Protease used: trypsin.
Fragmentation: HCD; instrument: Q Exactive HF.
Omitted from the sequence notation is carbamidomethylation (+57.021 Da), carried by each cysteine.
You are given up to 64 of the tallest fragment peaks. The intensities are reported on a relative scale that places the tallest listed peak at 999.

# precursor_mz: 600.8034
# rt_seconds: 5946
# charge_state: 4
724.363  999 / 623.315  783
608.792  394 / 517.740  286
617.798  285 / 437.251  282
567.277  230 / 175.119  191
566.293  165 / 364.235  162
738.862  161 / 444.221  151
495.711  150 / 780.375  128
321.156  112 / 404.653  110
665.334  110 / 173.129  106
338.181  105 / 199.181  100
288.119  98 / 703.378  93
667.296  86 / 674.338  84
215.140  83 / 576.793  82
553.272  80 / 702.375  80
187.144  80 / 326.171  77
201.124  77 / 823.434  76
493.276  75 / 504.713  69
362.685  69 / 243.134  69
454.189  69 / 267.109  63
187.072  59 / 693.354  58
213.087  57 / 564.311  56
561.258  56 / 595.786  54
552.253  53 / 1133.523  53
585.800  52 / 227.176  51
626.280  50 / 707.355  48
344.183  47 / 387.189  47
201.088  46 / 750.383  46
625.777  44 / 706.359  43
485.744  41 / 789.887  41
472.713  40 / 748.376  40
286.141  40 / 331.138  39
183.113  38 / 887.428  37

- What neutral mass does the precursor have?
  With 1.00728 as the proton mass, (m/z − 1.00728) × 4 = 2399.184 Da.

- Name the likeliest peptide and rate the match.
  - ILHEAEGHM[Oxidation]VTLETVTGEVYR (confidence 99%)

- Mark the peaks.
  724.363 is y6, 623.315 is y5, 608.792 is b11-H2O 2+, 517.740 is b9 2+, 617.798 is b11 2+, 437.251 is y3, 567.277 is b10 2+, 175.119 is y1, 566.293 is y4, 364.235 is b3, 738.862 is b13 2+, 444.221 is b8 2+, 780.375 is b14-H2O 2+, 321.156 is y2-NH3, 665.334 is b12-H2O 2+, 173.129 is VT-CO internal, 338.181 is y2, 199.181 is a2, 288.119 is TGE internal, 674.338 is b12 2+, 215.140 is TL internal, 187.144 is TL-CO internal, 326.171 is TLE-H2O internal, 201.124 is VT internal, 823.434 is y7, 493.276 is b4, 362.685 is y6 2+, 243.134 is LE internal, 267.109 is HE internal, 187.072 is EG internal, 693.354 is b6, 564.311 is b5, 227.176 is b2, 344.183 is TLE internal, 387.189 is VTGE internal, 201.088 is EA internal, 750.383 is b7, 706.359 is y6-H2O, 748.376 is y13-H2O 2+, 286.141 is GEV internal, 183.113 is VT-H2O internal, 887.428 is b8

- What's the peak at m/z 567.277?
  The ion b10 2+ accounts for m/z 567.277: the first 10 residues (ILHEAEGHMV), charge 2+.

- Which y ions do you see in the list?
  y1, y2, y3, y4, y5, y6 and y7.